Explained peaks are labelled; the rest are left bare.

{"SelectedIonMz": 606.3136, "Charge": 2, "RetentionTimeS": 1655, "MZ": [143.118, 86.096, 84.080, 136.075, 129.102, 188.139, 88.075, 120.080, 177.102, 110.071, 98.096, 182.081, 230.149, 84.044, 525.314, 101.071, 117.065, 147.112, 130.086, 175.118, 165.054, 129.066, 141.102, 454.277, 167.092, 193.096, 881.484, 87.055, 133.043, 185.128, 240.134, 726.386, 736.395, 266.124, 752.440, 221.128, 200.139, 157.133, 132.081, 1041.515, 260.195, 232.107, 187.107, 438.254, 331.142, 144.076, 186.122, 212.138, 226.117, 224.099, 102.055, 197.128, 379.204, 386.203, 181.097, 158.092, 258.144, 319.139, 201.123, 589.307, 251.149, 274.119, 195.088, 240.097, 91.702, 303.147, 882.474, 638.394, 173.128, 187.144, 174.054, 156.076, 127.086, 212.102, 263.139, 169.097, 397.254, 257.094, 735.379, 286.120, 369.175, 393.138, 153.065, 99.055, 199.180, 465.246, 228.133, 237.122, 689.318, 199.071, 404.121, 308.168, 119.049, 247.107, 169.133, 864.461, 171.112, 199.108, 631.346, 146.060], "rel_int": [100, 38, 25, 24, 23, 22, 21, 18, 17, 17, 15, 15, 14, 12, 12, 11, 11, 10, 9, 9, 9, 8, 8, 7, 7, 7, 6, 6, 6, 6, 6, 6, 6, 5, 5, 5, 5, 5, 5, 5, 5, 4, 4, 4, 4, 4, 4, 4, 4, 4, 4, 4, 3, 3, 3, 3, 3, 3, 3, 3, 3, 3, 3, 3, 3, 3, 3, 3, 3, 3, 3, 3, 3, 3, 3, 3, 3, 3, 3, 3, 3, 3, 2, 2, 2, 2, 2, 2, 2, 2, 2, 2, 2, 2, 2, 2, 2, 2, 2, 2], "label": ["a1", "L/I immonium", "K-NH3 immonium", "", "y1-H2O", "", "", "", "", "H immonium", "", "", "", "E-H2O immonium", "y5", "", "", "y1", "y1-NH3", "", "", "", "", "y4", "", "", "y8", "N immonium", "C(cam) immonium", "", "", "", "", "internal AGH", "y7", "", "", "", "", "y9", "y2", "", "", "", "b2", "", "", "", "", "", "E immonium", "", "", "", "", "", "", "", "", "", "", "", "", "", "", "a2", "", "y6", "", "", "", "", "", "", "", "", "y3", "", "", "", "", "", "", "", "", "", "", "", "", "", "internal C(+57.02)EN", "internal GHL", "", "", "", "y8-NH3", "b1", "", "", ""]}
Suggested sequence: (+57.02)-LC(+57.02)ENIAGHLK
Assignment confidence: 75%
Neutral mass: 1210.613 Da

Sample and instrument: Proteolysis: trypsin. Peptide fragmentation: HCD.